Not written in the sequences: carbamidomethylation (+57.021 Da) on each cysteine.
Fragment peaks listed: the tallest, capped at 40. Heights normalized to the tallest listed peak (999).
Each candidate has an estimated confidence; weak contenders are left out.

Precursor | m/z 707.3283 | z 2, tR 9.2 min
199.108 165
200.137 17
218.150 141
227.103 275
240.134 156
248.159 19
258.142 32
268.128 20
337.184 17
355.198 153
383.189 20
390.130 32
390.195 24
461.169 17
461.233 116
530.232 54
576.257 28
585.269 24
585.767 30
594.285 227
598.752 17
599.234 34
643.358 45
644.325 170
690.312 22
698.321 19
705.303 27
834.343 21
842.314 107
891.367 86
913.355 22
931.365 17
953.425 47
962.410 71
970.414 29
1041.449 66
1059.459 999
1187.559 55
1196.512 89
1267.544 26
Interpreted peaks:
- 199.11: a(2)
- 218.15: y(2)
- 227.10: b(2)
- 240.13: int EK-H2O
- 258.14: int EK
- 337.18: b(3)-H2O
- 355.20: b(3)
- 390.20: y(4)
- 461.23: y(5)
- 530.23: y(11)++
- 576.26: y(6)
- 585.27: y(12)-H2O++
- 585.77: y(12)-NH3++
- 594.29: y(12)++
- 598.75: b(12)++
- 599.23: int PAGEED
- 698.32: prec-H2O++
- 705.30: y(7)
- 834.34: y(8)
- 891.37: y(9)
- 953.43: b(9)
- 962.41: y(10)
- 1041.45: y(11)-H2O
- 1059.46: y(11)
- 1187.56: y(12)
- 1196.51: b(12)
- 1267.54: b(13)
Match: PEKPAGEEDAGDAK [0.99]
Chemical formula: C58H92N16O25; Theoretical neutral mass: 1412.6420 Da; Bond coverage: 11 of 13; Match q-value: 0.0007; Protein: Plasminogen activator inhibitor 1 RNA-binding protein-like (LOC104217876, A0A1U7VJK4); Protein positions: 208-221; Precursor neutral mass: 1412.642 Da; Cleavage: one end was not made by the enzyme

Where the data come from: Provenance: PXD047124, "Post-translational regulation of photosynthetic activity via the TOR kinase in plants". Taxon: Nicotiana benthamiana. Experimental condition: material: leaf; treatment: AZD-8055 (TOR inhibitor); dose: 10 µM. Enzymatic digestion was performed using trypsin. Tandem mass spectra were obtained on Q Exactive by means of HCD fragmentation.